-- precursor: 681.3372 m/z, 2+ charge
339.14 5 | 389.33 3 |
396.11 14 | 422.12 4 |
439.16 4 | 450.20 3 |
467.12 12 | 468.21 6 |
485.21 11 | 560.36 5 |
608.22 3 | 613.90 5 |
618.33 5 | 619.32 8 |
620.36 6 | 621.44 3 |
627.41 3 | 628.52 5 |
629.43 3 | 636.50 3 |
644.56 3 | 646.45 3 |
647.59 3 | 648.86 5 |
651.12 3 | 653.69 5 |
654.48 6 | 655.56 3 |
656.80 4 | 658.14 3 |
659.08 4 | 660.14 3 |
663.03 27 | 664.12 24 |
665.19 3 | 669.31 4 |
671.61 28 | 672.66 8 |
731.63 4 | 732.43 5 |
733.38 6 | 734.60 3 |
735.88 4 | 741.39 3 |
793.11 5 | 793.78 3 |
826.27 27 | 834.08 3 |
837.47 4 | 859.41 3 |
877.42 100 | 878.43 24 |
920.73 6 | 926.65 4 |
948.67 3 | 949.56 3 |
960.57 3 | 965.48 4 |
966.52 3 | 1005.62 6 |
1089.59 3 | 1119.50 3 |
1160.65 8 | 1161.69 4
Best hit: ELNGAPYDDLVR (probable)
PTMs: none | Intensity explained: 36% | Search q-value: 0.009 | Observed mass: 1360.660 Da | Order not fixed by the main ion series: E1-L2, G4-A5, P6-R12
Fragment assignments:
ion	m/z
b3-18	339.14
b4-18	396.11
b5-18	467.12
b5	485.21
y7-18	859.41
y7	877.42
y7 isotope	878.43
y9	1005.62
y10	1119.50

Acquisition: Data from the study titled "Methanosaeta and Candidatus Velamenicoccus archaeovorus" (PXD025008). Experimental condition: run type: fraction series; organism: Methanosaeta and Candidatus Velamenicoccus archaeovorus (enrichment culture); material: cells; medium: methanogenic medium with limonene as carbon source; extract: 10 000 S pellet (10kS cells); fraction: gel slice 01. The proteins underwent trypsin digestion. Acquisition: CID on LTQ Orbitrap Velos. Fragments were measured at unit resolution, so match them within 0.5 m/z.